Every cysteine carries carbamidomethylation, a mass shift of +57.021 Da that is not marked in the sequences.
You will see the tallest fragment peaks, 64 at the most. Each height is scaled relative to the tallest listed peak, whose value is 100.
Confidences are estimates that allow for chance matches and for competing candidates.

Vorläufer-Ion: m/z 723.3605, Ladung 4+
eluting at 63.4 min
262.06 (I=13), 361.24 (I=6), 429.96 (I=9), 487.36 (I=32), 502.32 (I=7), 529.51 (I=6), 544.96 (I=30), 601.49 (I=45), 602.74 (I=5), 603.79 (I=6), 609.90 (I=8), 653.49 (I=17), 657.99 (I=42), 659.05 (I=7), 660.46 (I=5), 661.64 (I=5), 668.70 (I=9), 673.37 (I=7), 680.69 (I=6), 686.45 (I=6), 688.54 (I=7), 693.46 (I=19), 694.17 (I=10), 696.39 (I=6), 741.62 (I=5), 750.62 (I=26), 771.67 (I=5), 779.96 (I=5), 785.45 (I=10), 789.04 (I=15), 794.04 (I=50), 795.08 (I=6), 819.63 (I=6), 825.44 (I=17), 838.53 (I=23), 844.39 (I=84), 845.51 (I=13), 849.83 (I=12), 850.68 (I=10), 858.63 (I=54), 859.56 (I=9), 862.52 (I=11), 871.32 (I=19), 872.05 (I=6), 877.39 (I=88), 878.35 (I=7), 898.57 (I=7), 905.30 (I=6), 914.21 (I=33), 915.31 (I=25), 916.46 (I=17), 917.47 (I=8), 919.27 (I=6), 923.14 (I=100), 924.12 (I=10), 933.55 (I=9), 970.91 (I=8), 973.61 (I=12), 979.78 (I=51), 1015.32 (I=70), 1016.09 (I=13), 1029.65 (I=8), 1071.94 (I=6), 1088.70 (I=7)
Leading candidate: FNVGTDDIAIEESNAIIN[Deamidated]DGKYHVVR
Chance of being right: 0.95
Also possible: none found
Mods: deamidation on N18
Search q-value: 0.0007
Neutral mass: 2889.413 Da
Residues whose order the peaks leave open: F1-N2, T5-D7, G20-K21, Y22-R26
Peaks accounted for:
262.06 b2+
361.24 b3+
429.96 y7++
487.36 y8++
502.32 b5-NH3+
544.96 y9++
601.49 y10++
657.99 y11++
673.37 y5+
693.46 y12++
696.39 b13++
750.62 y13++
779.96 b15-H2O++
789.04 b15++
794.04 y14++
825.44 y22+++
844.39 y23+++ or b8-H2O+
858.63 y7+ or y15++
862.52 b8+
877.39 y24+++
914.21 y16-H2O++
923.14 y16++
933.55 b9+
973.61 y8+
979.78 y17++
1015.32 y18++
1029.65 b10-NH3+
1071.94 y19++
1088.70 y9+

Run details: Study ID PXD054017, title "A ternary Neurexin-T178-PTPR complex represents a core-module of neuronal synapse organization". The study's record names Mus musculus and Rattus norvegicus. Conditions of this sample: material: brain membrane fraction; treatment: affinity purification with anti-NRX1A; method: Orbitrap Elite, CID top10. Proteolysis: trypsin. Fragmentation was carried out by CID. MS2 resolution: low (0.5 m/z tolerance).